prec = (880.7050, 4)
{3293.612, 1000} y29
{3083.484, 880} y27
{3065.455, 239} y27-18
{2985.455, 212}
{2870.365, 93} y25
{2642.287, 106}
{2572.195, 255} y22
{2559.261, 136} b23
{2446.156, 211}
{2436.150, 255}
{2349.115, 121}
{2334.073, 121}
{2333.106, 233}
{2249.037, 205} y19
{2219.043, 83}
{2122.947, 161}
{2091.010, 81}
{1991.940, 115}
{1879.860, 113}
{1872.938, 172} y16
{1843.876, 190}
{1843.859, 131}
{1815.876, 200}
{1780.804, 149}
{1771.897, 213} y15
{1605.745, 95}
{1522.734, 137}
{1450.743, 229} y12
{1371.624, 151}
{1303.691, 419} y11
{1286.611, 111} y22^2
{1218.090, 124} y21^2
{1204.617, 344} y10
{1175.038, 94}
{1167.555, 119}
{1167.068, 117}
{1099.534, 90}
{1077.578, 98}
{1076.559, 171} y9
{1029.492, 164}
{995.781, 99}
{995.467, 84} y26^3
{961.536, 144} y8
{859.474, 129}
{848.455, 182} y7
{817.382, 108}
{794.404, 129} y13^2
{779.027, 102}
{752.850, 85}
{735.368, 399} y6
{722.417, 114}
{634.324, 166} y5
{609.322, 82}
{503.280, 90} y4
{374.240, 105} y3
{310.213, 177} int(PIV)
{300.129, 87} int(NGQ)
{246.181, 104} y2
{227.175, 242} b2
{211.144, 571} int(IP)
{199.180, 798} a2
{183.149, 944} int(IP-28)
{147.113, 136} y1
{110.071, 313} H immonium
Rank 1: IIPIVNGQIHSVC[Carbamidomethyl]SETPSHFVQDLLTMEQVK (99%)
Elemental formula: C155H251N41O48S2; Monoisotopic mass: 3518.7902 Da; Precursor error: +0.2 ppm; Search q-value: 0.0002; Measured neutral mass: 3518.791 Da; Stretches of unproven order: P3-I4, G7-I9, S11-V12, C13-E15, P17-S18

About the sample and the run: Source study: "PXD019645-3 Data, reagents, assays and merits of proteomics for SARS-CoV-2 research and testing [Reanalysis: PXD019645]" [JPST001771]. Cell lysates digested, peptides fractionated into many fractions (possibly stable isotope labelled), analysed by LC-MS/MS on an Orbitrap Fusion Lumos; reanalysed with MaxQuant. Experimental condition: material: cells. The protease used was trypsin. Source instrument: Orbitrap Fusion Lumos.